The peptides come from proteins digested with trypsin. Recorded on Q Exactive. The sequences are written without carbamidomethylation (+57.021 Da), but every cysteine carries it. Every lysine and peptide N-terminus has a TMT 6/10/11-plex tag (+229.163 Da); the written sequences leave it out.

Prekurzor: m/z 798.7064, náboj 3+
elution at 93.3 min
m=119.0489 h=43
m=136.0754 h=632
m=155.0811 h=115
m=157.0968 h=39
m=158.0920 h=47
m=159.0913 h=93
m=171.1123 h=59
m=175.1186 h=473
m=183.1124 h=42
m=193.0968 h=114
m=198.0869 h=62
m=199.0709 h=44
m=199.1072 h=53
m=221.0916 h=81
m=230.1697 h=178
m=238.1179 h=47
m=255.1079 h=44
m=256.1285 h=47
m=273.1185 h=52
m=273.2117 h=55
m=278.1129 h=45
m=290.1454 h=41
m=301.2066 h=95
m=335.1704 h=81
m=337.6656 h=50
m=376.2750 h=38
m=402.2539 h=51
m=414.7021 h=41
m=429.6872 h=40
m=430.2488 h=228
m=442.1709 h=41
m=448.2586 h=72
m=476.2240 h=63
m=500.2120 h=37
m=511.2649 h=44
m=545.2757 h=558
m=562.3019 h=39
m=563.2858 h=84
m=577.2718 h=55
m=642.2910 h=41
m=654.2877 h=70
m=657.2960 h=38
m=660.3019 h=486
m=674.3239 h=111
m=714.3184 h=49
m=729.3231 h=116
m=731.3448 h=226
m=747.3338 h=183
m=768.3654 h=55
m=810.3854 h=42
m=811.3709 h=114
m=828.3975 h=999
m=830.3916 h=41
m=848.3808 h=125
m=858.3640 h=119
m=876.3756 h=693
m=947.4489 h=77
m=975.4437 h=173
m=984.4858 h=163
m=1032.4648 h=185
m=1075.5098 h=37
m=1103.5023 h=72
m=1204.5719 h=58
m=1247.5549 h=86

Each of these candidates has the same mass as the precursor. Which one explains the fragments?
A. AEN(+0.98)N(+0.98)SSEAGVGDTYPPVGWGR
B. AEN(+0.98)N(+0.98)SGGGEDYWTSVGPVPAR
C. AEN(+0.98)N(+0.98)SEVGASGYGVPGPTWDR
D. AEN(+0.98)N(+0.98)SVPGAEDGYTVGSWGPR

Option C, AEN(+0.98)N(+0.98)SEVGASGYGVPGPTWDR. b and y ions matched to peaks: 8 for A, 6 for B, 21 for C and 6 for D.

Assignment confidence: 99%
Peak annotations:
Imm-Y	136.08
int. PG	155.08
int. VG	157.10
y1-NH3	158.09
Imm-W	159.09
int. PT-CO	171.11
y1	175.12
int. GY-CO	193.10
int. PT	199.11
int. GY	221.09
cleaved tag	230.17
int. GPT-H2O	238.12
int. GPT	256.13
y2-NH3	273.12
a1	273.21
int. GYG	278.11
y2	290.15
b1	301.21
y5^2	337.67
a2	402.25
y7^2	414.70
b2	430.25
y3	476.22
int. PTWD	500.21
b3	545.28
y4	577.27
b4-H2O	642.29
int. PGPTWD	654.29
y5-NH3	657.30
b4	660.30
y5	674.32
y6-NH3	714.32
b5-H2O	729.32
y6	731.34
b5	747.33
y7-H2O	810.39
y7-NH3	811.37
y7	828.40
a6	848.38
b6-H2O	858.36
b6	876.38
a7	947.45
b7	975.44
y9	984.49
b8	1032.46
a9	1075.51
b9	1103.50
y11	1204.57
b11	1247.55